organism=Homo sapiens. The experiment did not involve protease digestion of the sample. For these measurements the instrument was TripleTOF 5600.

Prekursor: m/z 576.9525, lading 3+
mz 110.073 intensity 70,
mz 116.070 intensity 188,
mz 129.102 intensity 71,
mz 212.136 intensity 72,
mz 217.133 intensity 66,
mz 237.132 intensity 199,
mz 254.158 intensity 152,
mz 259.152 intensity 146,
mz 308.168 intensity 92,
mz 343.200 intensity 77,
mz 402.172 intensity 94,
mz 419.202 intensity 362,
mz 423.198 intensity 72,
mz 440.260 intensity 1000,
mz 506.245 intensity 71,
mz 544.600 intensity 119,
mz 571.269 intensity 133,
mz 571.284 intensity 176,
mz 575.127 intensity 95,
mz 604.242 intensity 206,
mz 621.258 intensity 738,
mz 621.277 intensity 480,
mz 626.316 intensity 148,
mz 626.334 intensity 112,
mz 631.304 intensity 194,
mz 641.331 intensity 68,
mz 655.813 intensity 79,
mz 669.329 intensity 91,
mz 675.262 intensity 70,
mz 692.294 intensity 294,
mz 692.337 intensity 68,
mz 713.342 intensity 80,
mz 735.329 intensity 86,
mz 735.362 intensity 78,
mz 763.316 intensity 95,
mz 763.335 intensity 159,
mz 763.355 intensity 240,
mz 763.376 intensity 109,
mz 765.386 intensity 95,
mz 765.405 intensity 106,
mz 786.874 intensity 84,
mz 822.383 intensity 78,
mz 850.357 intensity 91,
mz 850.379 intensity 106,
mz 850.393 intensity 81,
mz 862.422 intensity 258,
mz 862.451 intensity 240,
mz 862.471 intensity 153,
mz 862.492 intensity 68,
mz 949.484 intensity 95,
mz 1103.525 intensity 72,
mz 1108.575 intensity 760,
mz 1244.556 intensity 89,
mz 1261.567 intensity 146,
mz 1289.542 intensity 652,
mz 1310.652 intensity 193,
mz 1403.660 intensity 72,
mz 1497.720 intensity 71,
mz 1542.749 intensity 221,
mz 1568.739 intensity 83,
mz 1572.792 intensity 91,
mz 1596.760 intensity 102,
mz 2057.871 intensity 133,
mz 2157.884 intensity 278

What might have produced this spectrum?
RFDSDAASPRGEPRAP
Estimated probability: 0.99

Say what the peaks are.
116.070 -> y1, 254.158 -> int PR, 343.200 -> y3, 402.172 -> b3-NH3, 419.202 -> b3, 440.260 -> y4, 506.245 -> b4, 571.269 -> parent-NH3+++, 604.242 -> b5-NH3, 621.258 -> b5, 626.334 -> y6, 655.813 -> y13++, 675.262 -> b6-NH3, 692.294 -> b6, 713.342 -> y14++, 763.335 -> b7, 763.355 -> b14-NH3++, 765.405 -> y7-NH3, 786.874 -> y15++, 822.383 -> a8, 850.379 -> b8, 862.451 -> y8-NH3, 949.484 -> y9-NH3, 1103.525 -> b10, 1108.575 -> y11, 1289.542 -> b12, 1310.652 -> y13, 1542.749 -> b14, 1572.792 -> y15, 1596.760 -> b15-NH3

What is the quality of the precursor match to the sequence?
The m/z calculates to 576.9519, so the error is +1.0 ppm.

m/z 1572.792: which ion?
m/z 1572.792 is assigned as y15, that is, the last 15 residues (FDSDAASPRGEPRAP), charge 1+.

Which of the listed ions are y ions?
y1, y3, y4, y6, y11, y13, y14 and y15.